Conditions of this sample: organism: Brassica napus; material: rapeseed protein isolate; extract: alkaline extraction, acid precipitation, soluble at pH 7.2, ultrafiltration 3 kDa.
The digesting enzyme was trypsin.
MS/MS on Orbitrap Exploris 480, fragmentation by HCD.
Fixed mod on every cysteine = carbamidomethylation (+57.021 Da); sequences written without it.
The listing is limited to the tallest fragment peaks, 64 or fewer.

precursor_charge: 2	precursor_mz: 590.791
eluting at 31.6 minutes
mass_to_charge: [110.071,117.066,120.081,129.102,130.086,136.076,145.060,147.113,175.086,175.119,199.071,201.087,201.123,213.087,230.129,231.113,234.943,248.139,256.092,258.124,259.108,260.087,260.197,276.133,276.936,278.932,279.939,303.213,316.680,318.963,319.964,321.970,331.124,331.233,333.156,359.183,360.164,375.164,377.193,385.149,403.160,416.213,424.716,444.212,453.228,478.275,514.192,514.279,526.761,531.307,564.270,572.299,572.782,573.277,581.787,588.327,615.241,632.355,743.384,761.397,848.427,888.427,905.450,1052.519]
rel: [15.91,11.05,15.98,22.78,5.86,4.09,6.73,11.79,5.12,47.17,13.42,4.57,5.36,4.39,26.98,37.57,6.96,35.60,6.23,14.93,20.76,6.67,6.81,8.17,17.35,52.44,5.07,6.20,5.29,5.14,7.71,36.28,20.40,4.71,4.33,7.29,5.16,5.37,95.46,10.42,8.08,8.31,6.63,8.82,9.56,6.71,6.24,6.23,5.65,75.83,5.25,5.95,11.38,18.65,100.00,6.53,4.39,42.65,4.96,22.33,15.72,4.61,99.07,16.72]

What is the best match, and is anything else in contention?
QFGSETPMKR - very high, 99%

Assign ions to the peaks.
p-H2O^2 (581.787); y8 (905.450); y4 (531.307); y1 (175.119); y5 (632.355); a2 (248.139); y6 (761.397); b2-NH3 (259.108); y9 (1052.519); immonium F (120.081); y7 (848.427); b2-H2O (258.124); internal-GS-CO (117.066); y8^2 (453.228); b2 (276.133); b4-NH3 (403.160); internal-GS (145.060); y7^2 (424.716); y4-NH3 (514.279); y2 (303.213); y9^2 (526.761); y5^2 (316.680); y6-H2O (743.384); y8-NH3 (888.427); b3 (333.156)

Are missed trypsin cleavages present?
Yes, 1: after K9.

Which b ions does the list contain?
b2 and b3.

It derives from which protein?
(rape) hypothetical protein (DARMORV10_A05P42320.1, A0A816TS39, Brassica napus), residues 811 to 820; number of other genes with the same peptide: 3.